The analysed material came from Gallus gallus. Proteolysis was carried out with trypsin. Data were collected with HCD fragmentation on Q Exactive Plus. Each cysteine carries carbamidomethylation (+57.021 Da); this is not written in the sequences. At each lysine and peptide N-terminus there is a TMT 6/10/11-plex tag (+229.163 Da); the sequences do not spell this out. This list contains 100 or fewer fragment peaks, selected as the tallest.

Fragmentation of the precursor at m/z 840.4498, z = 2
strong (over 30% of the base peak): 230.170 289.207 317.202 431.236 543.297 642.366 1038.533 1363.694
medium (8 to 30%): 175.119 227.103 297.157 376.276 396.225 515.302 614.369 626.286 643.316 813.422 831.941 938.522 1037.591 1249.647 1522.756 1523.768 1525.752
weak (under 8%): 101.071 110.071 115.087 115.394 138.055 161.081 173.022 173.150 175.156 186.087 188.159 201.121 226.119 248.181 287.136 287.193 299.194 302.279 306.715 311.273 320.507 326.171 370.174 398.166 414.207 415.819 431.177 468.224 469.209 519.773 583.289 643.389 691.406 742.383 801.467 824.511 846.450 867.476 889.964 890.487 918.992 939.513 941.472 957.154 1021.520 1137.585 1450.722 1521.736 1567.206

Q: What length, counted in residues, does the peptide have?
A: 14 residues in total.

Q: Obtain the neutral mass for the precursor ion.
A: Taking the proton mass 1.00728 off the m/z and then multiplying by 2 gives 1678.885 Da.

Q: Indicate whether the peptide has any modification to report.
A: Modifications to report: none.

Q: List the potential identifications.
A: SPEVPQAVPDGQAR [very high, 99%]

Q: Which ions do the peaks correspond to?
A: y1 = 175.119, y4 = 431.236, y6 = 643.316, y7 = 742.383, y8 = 813.422, y9 = 941.472, y10 = 1038.533, y10++ = 519.773, y13 = 1363.694, b1 = 317.202, b3 = 543.297, b4 = 642.366, b6 = 867.476, b7 = 938.522, b8 = 1037.591, y4-NH3 = 414.207, y6-NH3 = 626.286, a1 = 289.207, a3 = 515.302, a4 = 614.369, precursor-NH3++ = 831.941, GQ internal = 186.087, PQ internal = 226.119, PE internal = 227.103, PQA internal = 297.157, PEV internal = 326.171, VPQA internal = 396.225, PDGQ internal = 398.166, Imm-Q = 101.071, cleaved tag = 230.170

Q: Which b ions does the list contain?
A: b1, b3, b4, b6, b7 and b8.

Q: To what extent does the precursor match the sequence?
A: m/z (calc) = 840.4493; error = +0.5 ppm.

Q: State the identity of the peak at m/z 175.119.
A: m/z: 175.119 | Ion: y1 | Description: the last residue (R), charge 1+